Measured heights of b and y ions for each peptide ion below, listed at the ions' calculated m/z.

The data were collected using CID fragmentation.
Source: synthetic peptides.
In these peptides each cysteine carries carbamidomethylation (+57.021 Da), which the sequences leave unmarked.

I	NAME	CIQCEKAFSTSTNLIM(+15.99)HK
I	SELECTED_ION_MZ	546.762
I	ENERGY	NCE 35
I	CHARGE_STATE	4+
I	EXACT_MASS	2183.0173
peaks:
182.102 = 1% y4+++
216.107 = 1% y3++
219.797 = 1% y5+++
257.811 = 3% y6+++
272.649 = 2% y4++
274.122 = 12% b2
284.172 = 7% y2
320.504 = 1% y8+++
329.191 = 4% y5++
354.187 = 4% y9+++
383.197 = 4% y10+++
386.213 = 7% y6++
402.181 = 7% b3
410.178 = 5% b6++
431.207 = 20% y3
432.220 = 13% y11+++
436.737 = 19% y7++
445.697 = 10% b7++
455.899 = 2% y12+++
480.253 = 33% y8++
498.598 = 14% y13+++
519.231 = 25% b8++
530.776 = 55% y9++
541.612 = 7% y14+++
544.291 = 1% y4
562.211 = 7% b4
562.747 = 3% b9++
574.292 = 29% y10++
594.955 = 29% y15+++
613.271 = 4% b10++
637.641 = 100% y16+++
647.827 = 29% y11++
657.375 = 22% y5
675.336 = 20% y17+++
683.345 = 19% y12++
691.254 = 11% b5
707.310 = 2% b12++
747.393 = 9% y13++
764.332 = 17% b13++
771.418 = 19% y6
811.914 = 6% y14++
819.349 = 3% b6
820.874 = 8% b14++
872.466 = 5% y7
877.416 = 1% b15++
890.386 = 3% b7
959.498 = 1% y8
1019.463 = 1% b17++
1037.454 = 6% b8
1060.546 = 1% y9
1124.486 = 1% b9
1225.534 = 1% b10
1413.614 = 1% b12

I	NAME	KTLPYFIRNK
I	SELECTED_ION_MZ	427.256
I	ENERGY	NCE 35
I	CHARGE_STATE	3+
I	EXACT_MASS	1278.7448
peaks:
131.081 = 1% y2++
147.113 = 2% y1
172.121 = 1% b3++
209.132 = 1% y3++
220.647 = 1% b4++
230.150 = 1% b2
261.156 = 2% y2
265.674 = 3% y4++
302.179 = 1% b5++
339.208 = 7% y5++
343.234 = 1% b3
375.713 = 1% b6++
417.257 = 6% y3
420.740 = 1% y6++
432.255 = 1% b7++
440.287 = 3% b4
469.266 = 45% y7++
510.305 = 2% b8++
525.808 = 31% y8++
530.341 = 13% y4
567.327 = 8% b9++
576.332 = 100% y9++
603.350 = 5% b5
677.409 = 7% y5
750.419 = 1% b6
840.473 = 1% y6
863.503 = 1% b7
937.525 = 4% y7
1050.609 = 1% y8

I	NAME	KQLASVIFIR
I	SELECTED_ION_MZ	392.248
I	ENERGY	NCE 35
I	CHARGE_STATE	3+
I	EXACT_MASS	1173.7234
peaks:
129.084 = 3% b2++
175.119 = 3% y1
218.139 = 12% y3++
221.145 = 1% b4++
257.161 = 1% b2
264.661 = 1% b5++
274.681 = 62% y4++
288.203 = 12% y2
314.195 = 19% b6++
324.216 = 6% y5++
367.732 = 4% y6++
370.737 = 100% b7++
403.250 = 1% y7++
435.271 = 89% y3
441.282 = 3% b4
444.271 = 16% b8++
500.813 = 5% b9++
523.821 = 3% y9++
528.314 = 11% b5
548.355 = 35% y4
627.382 = 59% b6
647.424 = 1% y5
734.456 = 1% y6
740.466 = 7% b7
887.535 = 1% b8

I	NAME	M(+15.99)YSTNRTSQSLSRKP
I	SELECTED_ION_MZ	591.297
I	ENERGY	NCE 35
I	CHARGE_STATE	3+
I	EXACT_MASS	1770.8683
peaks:
200.637 = 1% y3++
244.153 = 1% y4++
244.166 = 1% y2
300.695 = 1% y5++
311.106 = 11% b2
344.211 = 2% y6++
385.169 = 1% b6++
398.138 = 3% b3
400.267 = 2% y3
408.240 = 2% y7++
435.692 = 2% b7++
451.756 = 1% y8++
479.208 = 2% b8++
487.299 = 12% y4
499.186 = 1% b4
502.280 = 3% y9++
543.238 = 7% b9++
600.383 = 5% y5
613.229 = 1% b5
637.352 = 8% y11++
643.296 = 1% b11++
687.415 = 32% y6
687.876 = 32% y12++
731.392 = 100% y13++
764.862 = 3% b13++
769.330 = 1% b6
812.924 = 15% y14++
815.473 = 3% y7
828.910 = 39% b14++
870.377 = 1% b7
902.505 = 2% y8
957.409 = 2% b8
1003.553 = 1% y9
1085.468 = 1% b9
1172.500 = 1% b10
1285.584 = 1% b11